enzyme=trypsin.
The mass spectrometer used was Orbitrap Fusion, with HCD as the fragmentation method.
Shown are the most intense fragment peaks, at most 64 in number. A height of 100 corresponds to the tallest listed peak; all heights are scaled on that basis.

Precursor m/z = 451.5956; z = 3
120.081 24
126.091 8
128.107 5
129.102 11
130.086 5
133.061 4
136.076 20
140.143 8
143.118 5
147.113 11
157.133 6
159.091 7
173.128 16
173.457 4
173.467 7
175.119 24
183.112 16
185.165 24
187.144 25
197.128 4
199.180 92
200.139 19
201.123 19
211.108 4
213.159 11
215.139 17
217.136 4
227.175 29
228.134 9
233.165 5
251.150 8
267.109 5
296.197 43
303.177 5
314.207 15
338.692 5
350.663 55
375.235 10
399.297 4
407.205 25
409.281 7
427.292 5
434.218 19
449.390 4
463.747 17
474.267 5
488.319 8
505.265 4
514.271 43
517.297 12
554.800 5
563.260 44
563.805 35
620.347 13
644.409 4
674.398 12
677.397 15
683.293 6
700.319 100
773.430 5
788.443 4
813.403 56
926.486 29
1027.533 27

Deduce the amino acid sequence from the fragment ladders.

The precursor at m/z 451.5956, charge 3+, has a neutral mass of 1351.765 Da.

Here is the y series, read from the C-terminus and starting from water plus a proton (19.018):
y1 175.119: +156.101 = R
y2 303.177: +128.058 = Q
y3 434.218: +131.041 = M
y4 563.260: +129.042 = E
y5 700.319: +137.059 = H
y6 813.403: +113.084 = L/I
y7 926.486: +113.083 = L/I
y8 1027.533: +101.047 = T
Mass difference, last y ion to MH+: 325.24 = an unresolved gap

b ions in order from the N-terminus, measured from a proton (1.007):
b2 227.175: +226.168 = possibly L/I + L/I
b4 427.292: +200.117 = possibly L/I + S, or T + V

Given the precursor mass, the b ion at 227.175 and the y ion at 1027.533 break bonds that are 99.07 apart: V

What the steps support is (226.168 Da)VTLLHEMQR; they leave the rest open. Any L could be I.

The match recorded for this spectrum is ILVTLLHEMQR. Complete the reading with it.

226.168: IL, 226.168 by calculation
The whole peptide comes to 1351.765 Da, against 1351.765 measured.

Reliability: 0.99
Annotated peaks: 173.128 is internal VT-CO | 175.119 is y1 | 183.112 is internal VT-H2O | 185.165 is internal LV-CO | 187.144 is internal TL-CO | 197.128 is internal TL-H2O | 199.180 is a2 | 201.123 is internal VT | 213.159 is internal LV | 215.139 is internal TL | 227.175 is b2 | 251.150 is internal LH | 267.109 is internal HE | 296.197 is internal LVT-H2O | 303.177 is y2 | 314.207 is internal LVT | 350.663 is y5^2 | 399.297 is a4 | 407.205 is y6^2 | 409.281 is b4-H2O | 427.292 is b4 | 434.218 is y3 | 463.747 is y7^2 | 505.265 is y8-H2O^2 | 514.271 is y8^2 | 554.800 is y9-H2O^2 | 563.260 is y4 | 563.805 is y9^2 | 620.347 is y10^2 | 683.293 is y5-NH3 | 700.319 is y5 | 813.403 is y6 | 926.486 is y7 | 1027.533 is y8